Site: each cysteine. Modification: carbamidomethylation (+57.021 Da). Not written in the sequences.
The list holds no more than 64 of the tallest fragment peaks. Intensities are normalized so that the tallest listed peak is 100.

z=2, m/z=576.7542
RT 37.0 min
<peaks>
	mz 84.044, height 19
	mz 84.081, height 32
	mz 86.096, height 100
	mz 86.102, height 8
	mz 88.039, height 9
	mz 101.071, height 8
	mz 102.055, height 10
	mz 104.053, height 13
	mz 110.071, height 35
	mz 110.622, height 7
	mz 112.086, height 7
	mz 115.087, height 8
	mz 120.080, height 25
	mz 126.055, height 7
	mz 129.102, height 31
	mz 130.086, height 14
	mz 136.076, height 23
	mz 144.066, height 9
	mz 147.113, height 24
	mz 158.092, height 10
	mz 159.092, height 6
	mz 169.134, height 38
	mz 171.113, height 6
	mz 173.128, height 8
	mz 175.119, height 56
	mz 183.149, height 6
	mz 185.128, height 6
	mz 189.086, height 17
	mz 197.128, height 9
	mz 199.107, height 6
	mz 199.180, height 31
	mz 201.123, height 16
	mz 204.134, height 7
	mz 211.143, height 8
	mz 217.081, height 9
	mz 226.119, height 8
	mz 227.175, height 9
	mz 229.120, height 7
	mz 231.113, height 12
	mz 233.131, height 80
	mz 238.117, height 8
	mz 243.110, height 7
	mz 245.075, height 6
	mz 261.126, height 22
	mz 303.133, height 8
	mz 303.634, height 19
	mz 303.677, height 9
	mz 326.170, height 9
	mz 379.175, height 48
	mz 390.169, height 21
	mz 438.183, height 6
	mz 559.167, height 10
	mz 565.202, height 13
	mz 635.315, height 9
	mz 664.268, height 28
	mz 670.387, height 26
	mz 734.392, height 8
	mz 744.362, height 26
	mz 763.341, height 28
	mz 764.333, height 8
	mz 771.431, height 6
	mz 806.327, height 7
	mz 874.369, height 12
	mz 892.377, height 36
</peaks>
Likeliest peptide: M(ox)IEVVCN(deam)DR
Estimated probability: 90%
Elemental formula: C45H77N13O18S2
Calculated monoisotopic mass: 1151.4951 Da
Precursor mass error: -1.1 ppm
Share of listed intensity explained: 43%
Bond coverage: 5 of 8
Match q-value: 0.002
Source protein: Ubiquitin-like protein 5 (UBL5, Q9BZL1)
Location: 1-9
Explained peaks: {"imm(E-H2O)": 84.044, "imm(L/I)": 86.096, "imm(D)": 88.039, "imm(E)": 102.055, "imm(M)": 104.053, "imm(R-NH3)": 112.086, "y1-NH3": 158.092, "y1": 175.119, "b2-CH4SO": 197.128, "a2": 233.131, "b2": 261.126, "b3-CH4SO": 326.170, "b3": 390.169, "y7-NH3^2": 438.183, "y4": 565.202, "y5": 664.268, "y6": 763.341, "y7-H2O": 874.369, "y7": 892.377}

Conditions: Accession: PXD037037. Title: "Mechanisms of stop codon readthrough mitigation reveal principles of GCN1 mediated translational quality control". Organisms in this study: Caenorhabditis elegans and Homo sapiens. Proteolytic enzyme: trypsin. Which instrument and fragmentation? Q Exactive HF and HCD.